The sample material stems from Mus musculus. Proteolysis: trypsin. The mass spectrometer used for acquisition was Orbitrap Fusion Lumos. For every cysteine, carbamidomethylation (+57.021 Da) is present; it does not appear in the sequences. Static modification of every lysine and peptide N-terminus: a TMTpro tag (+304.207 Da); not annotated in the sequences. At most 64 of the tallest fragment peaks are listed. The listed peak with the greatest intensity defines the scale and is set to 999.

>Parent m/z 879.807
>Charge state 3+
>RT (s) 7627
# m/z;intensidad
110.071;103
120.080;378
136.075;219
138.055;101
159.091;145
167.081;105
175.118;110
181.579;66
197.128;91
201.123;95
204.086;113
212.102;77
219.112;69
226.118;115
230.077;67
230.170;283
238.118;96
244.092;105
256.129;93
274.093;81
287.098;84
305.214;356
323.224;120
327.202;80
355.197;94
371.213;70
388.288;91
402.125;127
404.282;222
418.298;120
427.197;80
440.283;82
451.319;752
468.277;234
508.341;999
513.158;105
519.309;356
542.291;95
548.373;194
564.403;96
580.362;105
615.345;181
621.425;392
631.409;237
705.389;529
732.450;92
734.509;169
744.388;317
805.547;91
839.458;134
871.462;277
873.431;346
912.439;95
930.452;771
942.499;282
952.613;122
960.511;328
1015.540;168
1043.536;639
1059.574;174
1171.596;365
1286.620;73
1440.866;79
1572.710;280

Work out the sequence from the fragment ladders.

The precursor has m/z 879.807 and charge 3+, which gives a neutral mass of 2636.399 Da.

y-ion series, C-terminus onward, starting at 19.018 (water plus a proton):
y1 451.319: +432.301 = K(+304.21)
y2 508.341: +57.022 = G
y3 621.425: +113.084 = L/I
y4 734.509: +113.084 = L/I
y5 805.547: +71.038 = A
y6 952.613: +147.066 = F
Delta (MH+ - last y): 1684.79 = a gap of unknown composition

The b series goes from the N-terminus, and its starting value is a proton (1.007):
b1 468.277: +467.270 = Y with the terminal +304.21
b2 615.345: +147.068 = F
b3 744.388: +129.043 = E
b4 873.431: +129.043 = E
b5 930.452: +57.021 = G
b6 1043.536: +113.084 = L/I
b7 1171.596: +128.060 = Q
b8 1286.620: +115.024 = D
b 1572.710: +286.090 = a gap of unknown composition

The complement of y 952.613 lies 113.09 from b 1572.710: L/I

These steps get as far as YFEEGLQD[gap 286.090]LFALLGK, leaving the gaps open. Any L could be I.

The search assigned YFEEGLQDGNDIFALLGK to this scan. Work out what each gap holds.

GND accounts for the 286.090 gap (calc. 286.091).
The whole peptide comes to 2636.398 Da, against 2636.399 measured.

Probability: 99%
Ions assigned: 451.319 = y1 +K | 508.341 = y2 +G | 621.425 = y3 +L | 734.509 = y4 +L | 805.547 = y5 +A | 952.613 = y6 +F | 468.277 = b1 +Y | 615.345 = b2 +F | 744.388 = b3 +E | 873.431 = b4 +E | 930.452 = b5 +G | 1043.536 = b6 +L | 1171.596 = b7 +Q | 1286.620 = b8 +D | 1572.710 = b11 +GND | 912.439 = b5-H2O | 440.283 = a1 | 1015.540 = a6 | 219.112 = int(FA) | 230.077 = int(ND) | 244.092 = int(QD) | 287.098 = int(DGN) | 402.125 = int(DGND) | 120.080 = imm F | 136.075 = imm Y | 305.214 = intact tag